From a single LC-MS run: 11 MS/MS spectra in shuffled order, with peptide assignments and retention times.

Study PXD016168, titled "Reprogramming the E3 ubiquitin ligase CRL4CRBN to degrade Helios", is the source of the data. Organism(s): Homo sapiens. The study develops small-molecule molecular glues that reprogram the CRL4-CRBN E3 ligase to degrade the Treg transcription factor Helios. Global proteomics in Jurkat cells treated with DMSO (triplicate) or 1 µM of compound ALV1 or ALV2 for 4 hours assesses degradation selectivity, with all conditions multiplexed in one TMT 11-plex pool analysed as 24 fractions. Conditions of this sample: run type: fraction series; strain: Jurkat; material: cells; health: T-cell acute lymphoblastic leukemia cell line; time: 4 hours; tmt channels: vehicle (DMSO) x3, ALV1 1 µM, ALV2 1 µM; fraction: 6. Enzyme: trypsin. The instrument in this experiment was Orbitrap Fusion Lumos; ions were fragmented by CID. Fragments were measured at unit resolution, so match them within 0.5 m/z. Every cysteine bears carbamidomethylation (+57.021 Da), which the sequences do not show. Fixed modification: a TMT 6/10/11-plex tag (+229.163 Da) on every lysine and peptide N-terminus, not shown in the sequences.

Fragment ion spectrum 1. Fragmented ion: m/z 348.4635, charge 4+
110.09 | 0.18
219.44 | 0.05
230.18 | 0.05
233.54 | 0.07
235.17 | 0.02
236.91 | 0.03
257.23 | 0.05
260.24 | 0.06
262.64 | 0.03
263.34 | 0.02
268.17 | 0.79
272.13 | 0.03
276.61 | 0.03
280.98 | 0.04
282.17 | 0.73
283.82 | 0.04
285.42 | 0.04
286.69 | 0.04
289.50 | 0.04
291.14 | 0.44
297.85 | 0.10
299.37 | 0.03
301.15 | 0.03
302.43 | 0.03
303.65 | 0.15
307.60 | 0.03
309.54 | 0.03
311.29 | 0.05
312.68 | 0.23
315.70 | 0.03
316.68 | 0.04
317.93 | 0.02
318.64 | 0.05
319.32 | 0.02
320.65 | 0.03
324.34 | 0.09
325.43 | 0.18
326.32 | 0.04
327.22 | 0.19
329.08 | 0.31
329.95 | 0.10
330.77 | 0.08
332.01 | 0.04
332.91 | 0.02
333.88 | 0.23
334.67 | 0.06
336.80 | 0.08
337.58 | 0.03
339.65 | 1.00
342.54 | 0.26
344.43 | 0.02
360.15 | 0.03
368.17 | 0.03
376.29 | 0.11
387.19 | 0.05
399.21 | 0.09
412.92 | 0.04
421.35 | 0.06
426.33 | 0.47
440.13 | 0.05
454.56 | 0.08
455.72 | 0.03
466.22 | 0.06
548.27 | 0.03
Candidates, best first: {"VHQINGHK": "firm, 99%"}
Peak identities: 329.08 [b1] | 342.54 [y4^2] | 110.09 [immonium H] | 376.29 [y1] | 297.85 [b3^2] | 399.21 [y5^2] | 466.22 [b2]
Elution time: 12.6 minutes

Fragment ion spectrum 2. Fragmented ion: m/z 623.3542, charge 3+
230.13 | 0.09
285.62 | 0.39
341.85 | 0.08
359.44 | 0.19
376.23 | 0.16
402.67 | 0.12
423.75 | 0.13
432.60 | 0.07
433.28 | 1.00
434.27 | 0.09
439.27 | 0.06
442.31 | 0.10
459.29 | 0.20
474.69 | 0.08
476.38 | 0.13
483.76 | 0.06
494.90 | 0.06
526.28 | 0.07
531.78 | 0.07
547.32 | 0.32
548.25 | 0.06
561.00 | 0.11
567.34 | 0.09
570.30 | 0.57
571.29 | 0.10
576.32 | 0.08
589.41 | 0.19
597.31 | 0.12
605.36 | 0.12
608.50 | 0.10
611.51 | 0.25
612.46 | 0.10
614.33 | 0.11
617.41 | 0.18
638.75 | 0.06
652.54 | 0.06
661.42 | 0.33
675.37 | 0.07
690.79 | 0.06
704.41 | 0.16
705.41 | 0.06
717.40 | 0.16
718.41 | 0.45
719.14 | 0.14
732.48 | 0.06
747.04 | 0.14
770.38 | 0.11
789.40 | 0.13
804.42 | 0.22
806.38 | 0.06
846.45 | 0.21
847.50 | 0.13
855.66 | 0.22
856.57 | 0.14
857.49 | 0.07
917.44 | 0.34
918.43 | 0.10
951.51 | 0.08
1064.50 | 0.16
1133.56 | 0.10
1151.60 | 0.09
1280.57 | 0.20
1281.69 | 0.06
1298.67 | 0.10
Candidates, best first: {"VLFEQAFSFHGK": "firm, 99%"}
Peak identities: 433.28 [y2] | 570.30 [y3] | 718.41 [b4 or b10^2] | 285.62 [y3^2] | 917.44 [b6] | 804.42 [y5] | 846.45 [b5] | 459.29 [b6^2] | 589.41 [b3] | 617.41 [precursor-H2O^3] | 376.23 [y1] | 717.40 [y4] | 1064.50 [b7] | 747.04 [b11^2] | 847.50 [b5 isotope] | 423.75 [b5^2] | 476.38 [y6^2 or y10^3] | 402.67 [y5^2] | 770.38 [y11^2] | 1298.67 [b9] | 918.43 [b6 isotope] | 1133.56 [b8-H2O or y8-NH3] | 442.31 [b2] | 571.29 [y3 isotope] | 1151.60 [b8] | 434.27 [y2 isotope] | 951.51 [y6]
Elution time: 155.6 minutes

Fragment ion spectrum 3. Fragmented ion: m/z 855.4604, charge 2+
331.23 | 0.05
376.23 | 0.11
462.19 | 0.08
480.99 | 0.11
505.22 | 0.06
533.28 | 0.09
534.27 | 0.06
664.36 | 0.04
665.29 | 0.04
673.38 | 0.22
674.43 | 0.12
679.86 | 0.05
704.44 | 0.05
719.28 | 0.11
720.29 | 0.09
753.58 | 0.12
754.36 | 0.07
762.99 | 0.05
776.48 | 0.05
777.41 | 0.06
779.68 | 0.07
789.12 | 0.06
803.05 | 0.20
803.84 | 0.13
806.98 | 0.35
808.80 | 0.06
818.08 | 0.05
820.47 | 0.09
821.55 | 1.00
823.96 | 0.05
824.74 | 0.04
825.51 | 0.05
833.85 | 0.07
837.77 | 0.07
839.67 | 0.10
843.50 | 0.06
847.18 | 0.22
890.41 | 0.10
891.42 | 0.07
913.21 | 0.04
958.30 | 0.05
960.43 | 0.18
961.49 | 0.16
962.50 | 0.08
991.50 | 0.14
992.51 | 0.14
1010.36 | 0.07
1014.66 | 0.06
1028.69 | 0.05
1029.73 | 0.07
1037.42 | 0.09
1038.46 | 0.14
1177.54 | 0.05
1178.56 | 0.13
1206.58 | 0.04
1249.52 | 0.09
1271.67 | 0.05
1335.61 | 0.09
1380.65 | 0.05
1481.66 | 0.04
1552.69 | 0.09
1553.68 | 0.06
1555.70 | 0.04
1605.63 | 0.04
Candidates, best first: {"TMAWGNFPAEK": "firm, 99%"}
Peak identities: 673.38 [y4] | 847.18 [precursor-NH3^2] | 991.50 [y7] | 674.43 [y4 isotope] | 376.23 [y1] | 719.28 [b4] | 890.41 [b6] | 1037.42 [b7] | 820.47 [y5] | 533.28 [b3] | 462.19 [b2] | 891.42 [b6 isotope] | 776.48 [b5] | 331.23 [b1]
Elution time: 119.0 minutes

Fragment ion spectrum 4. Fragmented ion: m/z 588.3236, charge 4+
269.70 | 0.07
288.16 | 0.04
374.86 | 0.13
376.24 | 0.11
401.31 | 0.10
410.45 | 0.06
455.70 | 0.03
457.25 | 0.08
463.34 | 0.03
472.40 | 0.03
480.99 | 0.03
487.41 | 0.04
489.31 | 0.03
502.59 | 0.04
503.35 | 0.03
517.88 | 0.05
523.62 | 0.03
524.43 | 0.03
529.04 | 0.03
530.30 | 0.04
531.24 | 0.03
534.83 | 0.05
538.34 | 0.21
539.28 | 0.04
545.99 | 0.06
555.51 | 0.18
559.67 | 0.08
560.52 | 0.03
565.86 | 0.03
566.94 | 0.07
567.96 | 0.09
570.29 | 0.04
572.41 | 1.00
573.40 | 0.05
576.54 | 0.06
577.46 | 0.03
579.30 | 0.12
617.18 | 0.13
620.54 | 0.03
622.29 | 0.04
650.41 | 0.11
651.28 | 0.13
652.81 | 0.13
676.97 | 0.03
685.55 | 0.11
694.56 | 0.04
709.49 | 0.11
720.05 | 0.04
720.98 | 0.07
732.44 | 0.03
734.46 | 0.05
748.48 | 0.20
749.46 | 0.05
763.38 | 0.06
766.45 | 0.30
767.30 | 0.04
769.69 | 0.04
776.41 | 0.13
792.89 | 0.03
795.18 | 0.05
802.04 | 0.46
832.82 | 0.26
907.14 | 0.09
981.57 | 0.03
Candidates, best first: {"ICFLM(+15.99)AHDALNAPLHILR": "firm, 99%"}
Peak identities: 802.04 [b12^2] | 766.45 [b11^2] | 538.34 [y4] | 748.48 [y6] | 652.81 [b9^2] | 617.18 [y11^2 or b8^2] | 374.86 [y6^2] | 650.41 [b3] | 709.49 [b10^2] | 685.55 [y12^2] | 401.31 [y3] | 567.96 [y15^3] | 907.14 [b14^2] | 559.67 [y10^2 or b7^2] | 720.98 [y13^2] | 763.38 [b4] | 749.46 [y6 isotope] | 539.28 [y4 isotope] | 288.16 [y2] | 981.57 [b6]
Elution time: 166.7 minutes

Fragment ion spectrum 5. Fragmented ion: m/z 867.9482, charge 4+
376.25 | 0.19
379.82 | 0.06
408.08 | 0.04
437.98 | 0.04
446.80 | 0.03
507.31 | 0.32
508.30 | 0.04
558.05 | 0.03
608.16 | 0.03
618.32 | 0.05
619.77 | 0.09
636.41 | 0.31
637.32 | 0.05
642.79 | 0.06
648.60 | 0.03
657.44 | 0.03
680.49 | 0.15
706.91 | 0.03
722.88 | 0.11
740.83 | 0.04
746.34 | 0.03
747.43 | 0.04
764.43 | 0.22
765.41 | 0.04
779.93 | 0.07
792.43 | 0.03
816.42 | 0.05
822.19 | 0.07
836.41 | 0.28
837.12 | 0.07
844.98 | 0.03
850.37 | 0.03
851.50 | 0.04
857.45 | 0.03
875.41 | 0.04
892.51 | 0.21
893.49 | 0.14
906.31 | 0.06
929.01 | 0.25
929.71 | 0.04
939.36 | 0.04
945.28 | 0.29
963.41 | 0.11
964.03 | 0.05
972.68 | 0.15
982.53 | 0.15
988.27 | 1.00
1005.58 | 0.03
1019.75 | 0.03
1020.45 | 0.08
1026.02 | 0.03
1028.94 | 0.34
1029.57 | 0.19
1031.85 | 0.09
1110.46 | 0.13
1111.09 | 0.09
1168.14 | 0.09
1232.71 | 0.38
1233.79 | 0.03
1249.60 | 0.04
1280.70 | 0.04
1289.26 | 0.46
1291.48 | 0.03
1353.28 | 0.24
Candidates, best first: {"NGKPENNTMNINASIYDEIQQEMK": "firm, 99%"}
Peak identities: 1289.26 [b19^2] | 1232.71 [b18^2] | 1028.94 [b15^2] | 507.31 [y2] | 636.41 [y3] | 836.41 [b11^2] | 929.01 [b13^2] | 1353.28 [b20^2] | 764.43 [y4] | 892.51 [y5] | 376.25 [y1] | 972.68 [b14^2] | 1110.46 [b16^2] | 963.41 [b14-H2O^2] | 722.88 [b9^2] | 1168.14 [b17^2] | 1020.45 [b15-H2O^2 or b15-NH3^2] | 779.93 [b10^2] | 379.82 [b3^2] | 637.32 [y3 isotope] | 618.32 [y3-H2O] | 875.41 [y5-NH3] | 765.41 [y4 isotope] | 747.43 [y4-NH3] | 508.30 [y2 isotope] | 1249.60 [y8] | 657.44 [b8^2] | 1005.58 [y6] | 446.80 [y5^2] | 706.91 [y9^2] | 746.34 [y4-H2O]
Elution time: 163.5 minutes

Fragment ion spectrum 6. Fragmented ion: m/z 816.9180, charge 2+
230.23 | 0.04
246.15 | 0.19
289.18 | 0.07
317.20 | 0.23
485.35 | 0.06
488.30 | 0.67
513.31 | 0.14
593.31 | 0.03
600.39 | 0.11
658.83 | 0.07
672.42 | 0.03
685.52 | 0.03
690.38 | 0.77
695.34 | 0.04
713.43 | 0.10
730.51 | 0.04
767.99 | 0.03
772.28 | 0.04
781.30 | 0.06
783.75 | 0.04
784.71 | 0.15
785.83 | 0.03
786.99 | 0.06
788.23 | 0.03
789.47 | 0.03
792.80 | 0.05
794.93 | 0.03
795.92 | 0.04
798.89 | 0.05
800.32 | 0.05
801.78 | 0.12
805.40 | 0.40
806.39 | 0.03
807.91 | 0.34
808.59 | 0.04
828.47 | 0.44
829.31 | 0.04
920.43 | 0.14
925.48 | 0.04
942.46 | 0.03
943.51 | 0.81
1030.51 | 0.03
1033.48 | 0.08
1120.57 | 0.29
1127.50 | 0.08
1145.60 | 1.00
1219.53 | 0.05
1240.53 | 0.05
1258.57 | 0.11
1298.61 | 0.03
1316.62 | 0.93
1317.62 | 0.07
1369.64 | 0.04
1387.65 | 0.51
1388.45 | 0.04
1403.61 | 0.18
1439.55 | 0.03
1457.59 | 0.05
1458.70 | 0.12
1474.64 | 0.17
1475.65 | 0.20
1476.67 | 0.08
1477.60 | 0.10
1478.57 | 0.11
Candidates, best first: {"SPVSLDDSDIEAR": "firm, 99%"}
Peak identities: 1145.60 [b9] | 1316.62 [y12] | 943.51 [b7] | 690.38 [y6] | 488.30 [y4] | 1387.65 [b11] | 828.47 [b6] | 805.40 [y7] | 807.91 [precursor-H2O^2] | 1120.57 [y10] | 317.20 [b1] | 246.15 [y2] | 513.31 [b3] | 920.43 [y8] | 1458.70 [b12] | 1258.57 [b10] | 600.39 [b4] | 713.43 [b5] | 1033.48 [y9] | 1127.50 [b9-H2O] | 1317.62 [y12 isotope] | 658.83 [y12^2] | 289.18 [a1] | 485.35 [a3] | 1240.53 [b10-H2O] | 1219.53 [y11] | 1369.64 [b11-H2O] | 695.34 [b5-H2O] | 829.31 [b6 isotope] | 925.48 [b7-H2O] | 1388.45 [b11 isotope] | 1030.51 [b8] | 685.52 [a5] | 1298.61 [y12-H2O] | 806.39 [y7 isotope] | 672.42 [y6-H2O]
Elution time: 56.7 minutes

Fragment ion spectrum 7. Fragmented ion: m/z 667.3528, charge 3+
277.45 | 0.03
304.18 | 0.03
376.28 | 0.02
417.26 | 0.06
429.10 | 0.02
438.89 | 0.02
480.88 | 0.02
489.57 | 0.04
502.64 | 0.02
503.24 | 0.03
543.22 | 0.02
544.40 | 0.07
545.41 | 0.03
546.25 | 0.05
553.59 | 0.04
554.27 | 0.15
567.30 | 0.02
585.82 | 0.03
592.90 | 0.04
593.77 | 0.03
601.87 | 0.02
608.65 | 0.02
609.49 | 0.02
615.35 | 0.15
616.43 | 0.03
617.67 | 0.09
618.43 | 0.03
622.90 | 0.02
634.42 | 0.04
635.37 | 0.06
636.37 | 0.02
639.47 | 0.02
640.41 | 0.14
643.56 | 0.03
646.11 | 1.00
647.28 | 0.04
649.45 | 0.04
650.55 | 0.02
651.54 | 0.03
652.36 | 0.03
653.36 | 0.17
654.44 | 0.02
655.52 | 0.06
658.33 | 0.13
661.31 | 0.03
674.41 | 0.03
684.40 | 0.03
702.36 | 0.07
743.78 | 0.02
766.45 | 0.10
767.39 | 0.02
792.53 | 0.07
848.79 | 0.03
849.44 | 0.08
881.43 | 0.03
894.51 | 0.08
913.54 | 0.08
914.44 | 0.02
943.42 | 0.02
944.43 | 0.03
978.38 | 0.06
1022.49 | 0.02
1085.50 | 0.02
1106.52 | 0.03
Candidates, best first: {"SNLASM(+15.99)EQQIVHLER": "firm, 99%"}
Peak identities: 653.36 [y5] | 554.27 [y4] | 615.35 [b4] | 766.45 [y6] | 617.67 [b9^2] | 894.51 [y7] | 913.54 [b14^2] | 849.44 [b6] | 544.40 [b3] | 702.36 [b5] | 792.53 [b12^2] | 417.26 [y3] | 978.38 [b7] | 635.37 [y5-H2O] | 304.18 [y2] | 616.43 [b4 isotope] | 545.41 [b3 isotope] | 1106.52 [b8] | 767.39 [y6 isotope] | 1022.49 [y8] | 654.44 [y5 isotope]
Elution time: 62.2 minutes

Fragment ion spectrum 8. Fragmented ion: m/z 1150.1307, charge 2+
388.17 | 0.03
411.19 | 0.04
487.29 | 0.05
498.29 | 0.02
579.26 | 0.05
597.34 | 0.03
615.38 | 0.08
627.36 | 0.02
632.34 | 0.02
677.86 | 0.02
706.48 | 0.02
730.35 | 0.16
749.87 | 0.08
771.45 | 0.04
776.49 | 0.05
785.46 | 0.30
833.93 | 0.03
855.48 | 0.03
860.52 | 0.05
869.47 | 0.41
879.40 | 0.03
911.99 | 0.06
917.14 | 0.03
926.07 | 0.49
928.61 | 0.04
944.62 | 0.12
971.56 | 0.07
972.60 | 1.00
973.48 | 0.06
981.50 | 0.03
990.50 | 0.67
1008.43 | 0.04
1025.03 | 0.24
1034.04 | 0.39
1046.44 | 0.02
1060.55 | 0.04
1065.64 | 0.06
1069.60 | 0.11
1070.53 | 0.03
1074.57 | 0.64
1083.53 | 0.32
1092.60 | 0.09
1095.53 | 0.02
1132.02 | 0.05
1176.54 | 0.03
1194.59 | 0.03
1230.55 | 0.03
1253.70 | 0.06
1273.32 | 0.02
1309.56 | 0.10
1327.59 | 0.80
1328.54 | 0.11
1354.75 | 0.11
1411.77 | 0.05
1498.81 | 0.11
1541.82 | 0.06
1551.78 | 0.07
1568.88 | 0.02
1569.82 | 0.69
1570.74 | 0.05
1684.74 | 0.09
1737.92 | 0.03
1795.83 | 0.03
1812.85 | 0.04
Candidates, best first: {"SAVQKPPSTGSAPAIESVD": "firm, 99%"}
Peak identities: 972.60 [b5] | 1327.59 [y14] | 1569.82 [b12] | 990.50 [b16^2] | 1074.57 [b18-H2O^2] | 926.07 [b15^2] | 869.47 [b14^2] | 1034.04 [b17^2] | 1083.53 [b18^2] | 785.46 [b12^2] | 1025.03 [b17-H2O^2] | 730.35 [y7] | 944.62 [a5] | 1354.75 [b9] | 1498.81 [b11] | 1069.60 [b6] | 1328.54 [y14 isotope] | 1309.56 [y14-H2O] | 1684.74 [y15] | 615.38 [b4] | 749.87 [b11^2] | 1551.78 [b12-H2O] | 1253.70 [b8] | 973.48 [b5 isotope] | 1541.82 [a12] | 487.29 [b3] | 1411.77 [b10] | 1570.74 [b12 isotope] | 1812.85 [y16] | 597.34 [b4-H2O] | 1795.83 [y16-NH3] | 388.17 [b2] | 1737.92 [b14] | 1230.55 [y13] | 1070.53 [b6 isotope] | 677.86 [b9^2] | 1046.44 [y11]
Elution time: 64.1 minutes

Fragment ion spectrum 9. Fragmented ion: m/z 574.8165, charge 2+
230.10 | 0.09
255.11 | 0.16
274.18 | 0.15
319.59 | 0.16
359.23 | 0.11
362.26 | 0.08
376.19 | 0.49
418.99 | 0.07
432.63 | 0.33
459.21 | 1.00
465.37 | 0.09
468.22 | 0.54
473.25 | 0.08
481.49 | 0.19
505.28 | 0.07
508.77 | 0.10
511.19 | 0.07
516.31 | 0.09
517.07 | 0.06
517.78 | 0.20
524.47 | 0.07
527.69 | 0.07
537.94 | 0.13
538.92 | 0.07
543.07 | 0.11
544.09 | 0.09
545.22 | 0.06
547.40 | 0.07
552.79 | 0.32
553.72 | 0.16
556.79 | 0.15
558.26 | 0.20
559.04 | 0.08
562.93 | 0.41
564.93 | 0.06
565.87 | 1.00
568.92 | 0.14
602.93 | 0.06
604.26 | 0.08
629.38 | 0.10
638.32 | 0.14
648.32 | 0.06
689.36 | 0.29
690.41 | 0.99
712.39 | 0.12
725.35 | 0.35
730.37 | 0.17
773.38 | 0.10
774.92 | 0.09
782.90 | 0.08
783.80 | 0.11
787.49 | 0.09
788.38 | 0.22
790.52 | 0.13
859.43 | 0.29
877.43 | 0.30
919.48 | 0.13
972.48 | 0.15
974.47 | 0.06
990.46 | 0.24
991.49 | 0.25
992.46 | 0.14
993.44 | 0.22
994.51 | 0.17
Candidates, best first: {"GGDGLTFPR": "firm, 99%"}
Peak identities: 459.21 [b3] | 565.87 [precursor-H2O^2] | 690.41 [y6] | 877.43 [b7] | 859.43 [b7-H2O] | 788.38 [y7-NH3] | 730.37 [b6] | 255.11 [y2-NH3] | 712.39 [b6-H2O] | 629.38 [b5] | 516.31 [b4] | 418.99 [y3] | 974.47 [b8]
Elution time: 49.7 minutes

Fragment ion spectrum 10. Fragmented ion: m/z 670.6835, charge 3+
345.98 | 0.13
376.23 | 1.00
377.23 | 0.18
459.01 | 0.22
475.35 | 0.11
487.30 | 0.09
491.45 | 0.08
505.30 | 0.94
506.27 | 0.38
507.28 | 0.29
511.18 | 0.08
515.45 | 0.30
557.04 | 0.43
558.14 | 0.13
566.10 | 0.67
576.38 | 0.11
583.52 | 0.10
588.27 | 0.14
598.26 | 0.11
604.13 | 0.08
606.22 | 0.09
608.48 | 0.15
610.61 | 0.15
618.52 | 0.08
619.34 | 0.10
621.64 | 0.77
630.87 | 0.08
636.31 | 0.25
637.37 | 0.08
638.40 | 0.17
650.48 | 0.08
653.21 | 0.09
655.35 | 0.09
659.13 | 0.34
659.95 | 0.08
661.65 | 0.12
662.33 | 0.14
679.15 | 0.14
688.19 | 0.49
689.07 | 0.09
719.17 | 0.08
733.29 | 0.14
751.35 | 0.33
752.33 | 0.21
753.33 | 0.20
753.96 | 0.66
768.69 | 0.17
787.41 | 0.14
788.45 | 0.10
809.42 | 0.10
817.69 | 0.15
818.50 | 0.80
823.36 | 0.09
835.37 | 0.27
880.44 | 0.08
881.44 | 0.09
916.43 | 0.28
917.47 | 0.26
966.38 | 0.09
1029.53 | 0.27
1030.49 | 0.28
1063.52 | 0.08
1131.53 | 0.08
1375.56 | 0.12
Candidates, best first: {"TDDLLELTEDMEK": "firm, 99%"}
Peak identities: 376.23 [y1] | 505.30 [y2] | 621.64 [b9-H2O^2] | 566.10 [b8^2] | 688.19 [b10^2] | 557.04 [b8-H2O^2] | 506.27 [y2 isotope] | 751.35 [y4] | 515.45 [b7^2] | 916.43 [b6] | 1029.53 [b7] | 636.31 [y3] | 459.01 [b6^2] | 752.33 [y4 isotope] | 377.23 [y1 isotope] | 733.29 [y4-H2O] | 787.41 [b5] | 619.34 [y3-NH3] | 487.30 [y2-H2O] | 637.37 [y3 isotope] | 491.45 [y6^2] | 880.44 [y5]
Elution time: 179.2 minutes

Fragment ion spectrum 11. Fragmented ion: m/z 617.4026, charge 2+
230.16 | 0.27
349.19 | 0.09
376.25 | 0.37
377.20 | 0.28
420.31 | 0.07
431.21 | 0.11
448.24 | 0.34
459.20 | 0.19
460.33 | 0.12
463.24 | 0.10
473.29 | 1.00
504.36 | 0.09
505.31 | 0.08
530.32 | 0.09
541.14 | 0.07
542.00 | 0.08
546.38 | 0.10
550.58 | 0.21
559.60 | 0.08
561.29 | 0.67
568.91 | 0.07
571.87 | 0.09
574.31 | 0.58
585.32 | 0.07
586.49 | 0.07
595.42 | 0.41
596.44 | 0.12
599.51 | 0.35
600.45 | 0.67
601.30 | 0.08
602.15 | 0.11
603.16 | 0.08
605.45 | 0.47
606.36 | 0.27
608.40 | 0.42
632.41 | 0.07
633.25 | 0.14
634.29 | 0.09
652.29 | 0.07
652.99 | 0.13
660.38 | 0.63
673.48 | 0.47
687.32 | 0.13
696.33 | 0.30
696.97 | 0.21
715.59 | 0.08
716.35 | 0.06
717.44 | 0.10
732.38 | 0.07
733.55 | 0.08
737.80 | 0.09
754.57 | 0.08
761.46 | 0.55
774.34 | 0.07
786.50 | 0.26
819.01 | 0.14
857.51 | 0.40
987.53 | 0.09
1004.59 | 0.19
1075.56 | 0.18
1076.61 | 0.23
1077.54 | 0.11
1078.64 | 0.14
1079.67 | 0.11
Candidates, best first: {"FALVTPK": "firm, 99%"}
Peak identities: 473.29 [y2] | 561.29 [b3] | 660.38 [b4] | 574.31 [y3] | 761.46 [b5] | 673.48 [y4] | 608.40 [precursor-H2O^2] | 857.51 [y6] | 376.25 [y1] | 448.24 [b2] | 377.20 [b1] | 786.50 [y5] | 349.19 [a1] | 632.41 [a4]
Elution time: 103.6 minutes